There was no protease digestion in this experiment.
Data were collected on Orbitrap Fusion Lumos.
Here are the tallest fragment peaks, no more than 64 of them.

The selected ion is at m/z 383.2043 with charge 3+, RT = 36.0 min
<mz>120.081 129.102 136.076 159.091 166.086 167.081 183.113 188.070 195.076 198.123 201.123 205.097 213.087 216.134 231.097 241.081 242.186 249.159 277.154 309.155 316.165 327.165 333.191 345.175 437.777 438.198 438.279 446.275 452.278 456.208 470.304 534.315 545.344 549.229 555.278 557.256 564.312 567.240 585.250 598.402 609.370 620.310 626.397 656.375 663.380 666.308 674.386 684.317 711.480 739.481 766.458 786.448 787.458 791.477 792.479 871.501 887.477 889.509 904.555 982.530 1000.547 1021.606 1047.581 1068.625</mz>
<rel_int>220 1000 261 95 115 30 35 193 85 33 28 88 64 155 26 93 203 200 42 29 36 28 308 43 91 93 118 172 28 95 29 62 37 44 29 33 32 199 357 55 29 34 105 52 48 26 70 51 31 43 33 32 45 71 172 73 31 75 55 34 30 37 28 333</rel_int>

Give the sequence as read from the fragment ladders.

The precursor is at m/z 383.2043, its charge is 3+, and its neutral mass is 1146.591 Da.

y ladder as read from the C-terminus, with water plus a proton (19.018) as the base:
y1 205.097: +186.079 = W
y2 333.191: +128.094 = K
y3 446.275: +113.084 = L/I
y4 545.344: +99.069 = V
y5 674.386: +129.042 = E
y7 889.509: +215.123 = perhaps K + S (order unknown)
Subtracting the last y ion from MH+: 258.09 = perhaps E + E

So far the sequence reads <gap 258.09><gap 215.123>EVLKW, with masses in place of the unread parts. Each L may be isoleucine.

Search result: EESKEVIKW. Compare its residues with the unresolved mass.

EE weighs 258.085, for the gap of 258.09.
SK weighs 215.127, for the gap of 215.123.
Calculated mass 1146.592 Da; observed 1146.591 Da.

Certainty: firm, 99%
Marked peaks:
ion	m/z
y1	205.097
y2	333.191
y3	446.275
y4	545.344
y5	674.386
y7	889.509
y2-NH3	316.165
y5-H2O	656.375
y7-H2O	871.501
y8-H2O	1000.547
b2-H2O	241.081
b4-H2O	456.208
b5-H2O	585.250
b6-H2O	684.317
a2	231.097
int ESK-H2O	327.165
int ESK	345.175
immonium W	159.091